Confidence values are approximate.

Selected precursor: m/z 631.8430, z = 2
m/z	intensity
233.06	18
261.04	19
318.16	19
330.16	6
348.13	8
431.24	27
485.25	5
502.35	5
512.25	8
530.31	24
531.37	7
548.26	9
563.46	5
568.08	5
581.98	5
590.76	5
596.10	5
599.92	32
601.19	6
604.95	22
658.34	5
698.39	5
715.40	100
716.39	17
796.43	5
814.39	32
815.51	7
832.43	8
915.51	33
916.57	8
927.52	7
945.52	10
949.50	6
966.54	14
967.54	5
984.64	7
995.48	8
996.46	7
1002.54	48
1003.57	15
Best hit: M[+15.9949]LSTVGQVIGNK
Certainty: 99%
Could also be: none close
Modifications: oxidation on M1
Calculated mass: 1261.6700 Da
Error: +1.1 ppm
Explained intensity: 75%
Cleavages seen: 8 of 11
Neutral mass: 1261.671 Da
Annotation:
233.06  a2
261.04  y2 or b2
318.16  y3
330.16  b3-H2O
348.13  b3
431.24  y4
512.25  y5-H2O
530.31  y5
531.37  y5 iso1
548.26  b5
658.34  y6
698.39  y7-NH3
715.40  y7
716.39  y7 iso1
796.43  y8-H2O
814.39  y8
832.43  b8
915.51  y9
916.57  y9 iso1
927.52  b9-H2O
945.52  b9
1002.54  y10
1003.57  y10 iso1

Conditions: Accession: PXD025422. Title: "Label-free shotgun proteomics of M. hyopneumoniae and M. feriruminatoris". The study's record names Mesomycoplasma hyopneumoniae 232 and Mycoplasma feriruminatoris. Proteolysis was carried out with trypsin. Tandem mass spectra were obtained on LTQ Orbitrap Velos by means of CID fragmentation. Fragment masses are of low resolution, good to about 0.5 m/z.